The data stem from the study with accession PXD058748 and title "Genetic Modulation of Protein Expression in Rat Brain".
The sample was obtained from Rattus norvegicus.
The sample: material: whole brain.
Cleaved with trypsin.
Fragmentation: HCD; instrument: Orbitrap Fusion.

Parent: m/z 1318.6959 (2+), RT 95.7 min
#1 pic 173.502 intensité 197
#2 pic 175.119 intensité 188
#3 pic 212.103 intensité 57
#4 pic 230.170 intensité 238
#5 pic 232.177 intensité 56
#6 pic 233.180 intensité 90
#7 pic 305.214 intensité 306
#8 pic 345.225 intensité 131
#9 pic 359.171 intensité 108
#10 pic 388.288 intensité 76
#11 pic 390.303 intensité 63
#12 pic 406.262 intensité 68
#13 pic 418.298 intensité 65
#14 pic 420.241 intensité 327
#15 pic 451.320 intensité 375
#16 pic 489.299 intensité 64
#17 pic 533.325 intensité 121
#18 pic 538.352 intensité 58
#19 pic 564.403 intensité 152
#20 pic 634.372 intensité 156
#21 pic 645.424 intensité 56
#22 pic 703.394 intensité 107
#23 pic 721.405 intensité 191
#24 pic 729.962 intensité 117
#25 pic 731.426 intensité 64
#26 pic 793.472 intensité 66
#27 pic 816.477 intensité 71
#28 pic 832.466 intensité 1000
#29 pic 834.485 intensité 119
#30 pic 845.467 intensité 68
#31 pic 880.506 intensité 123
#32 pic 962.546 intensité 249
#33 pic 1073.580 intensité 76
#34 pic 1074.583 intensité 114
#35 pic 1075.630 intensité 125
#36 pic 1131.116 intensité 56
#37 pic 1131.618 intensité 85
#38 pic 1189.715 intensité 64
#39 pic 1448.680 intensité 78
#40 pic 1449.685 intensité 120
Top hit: (tmtpro)-DLTSIQLLPSGEMDPNFISVR - 99%
Chemical formula: C110[13C]7H191N27[15N]2O37S; Calculated mass: 2635.3852 Da; Precursor mass error: -3.0 ppm; Backbone bonds with an ion: 10 of 20; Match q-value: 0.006; Measured neutral mass: 2635.377 Da
Assignments:
* 175.119 = y_1+
* 832.466 = y_7+
* 1448.680 = y_13+
* 420.241 = b_1+
* 533.325 = b_2+
* 634.372 = b_3+
* 721.405 = b_4+
* 834.485 = b_5+
* 962.546 = b_6+
* 1075.630 = b_7+
* 703.394 = b_4-H2O+
* 816.477 = b_5-H2O+
* 212.103 = internal PN
* 359.171 = internal PNF
* 305.214 = tag ion
* 1449.685 = y_13+ 13C